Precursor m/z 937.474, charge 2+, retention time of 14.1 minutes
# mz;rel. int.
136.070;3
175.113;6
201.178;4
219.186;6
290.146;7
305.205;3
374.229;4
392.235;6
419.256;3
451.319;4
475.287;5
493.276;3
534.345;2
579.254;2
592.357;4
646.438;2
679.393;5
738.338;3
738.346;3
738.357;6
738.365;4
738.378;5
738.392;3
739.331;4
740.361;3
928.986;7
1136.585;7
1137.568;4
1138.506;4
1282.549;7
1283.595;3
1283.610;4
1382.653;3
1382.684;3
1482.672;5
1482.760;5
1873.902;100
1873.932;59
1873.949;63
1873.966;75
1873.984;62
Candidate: [iTRAQ8plex]-STVSGGVEDVYGEDR
Certainty: high
Backbone bonds with an ion: 6 of 14; Residues the ladder does not order: T2-V3, G6-D9, V10-E13, D14-R15
Fragment assignments:
290.15 y2
475.29 b2-H2O
592.36 b3
679.39 b4
738.34 y6
1136.59 b9
1138.51 y10
1282.55 y12
1482.67 y14
1873.90 parent

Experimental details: Material from Arachis hypogaea was analysed. Sample details: run type: fraction series; material: shell; extract: high-pH reversed-phase peptide fraction; itraq channels: mixed treatment conditions. Peptides were produced with trypsin as the protease. The instrument used was TripleTOF 5600.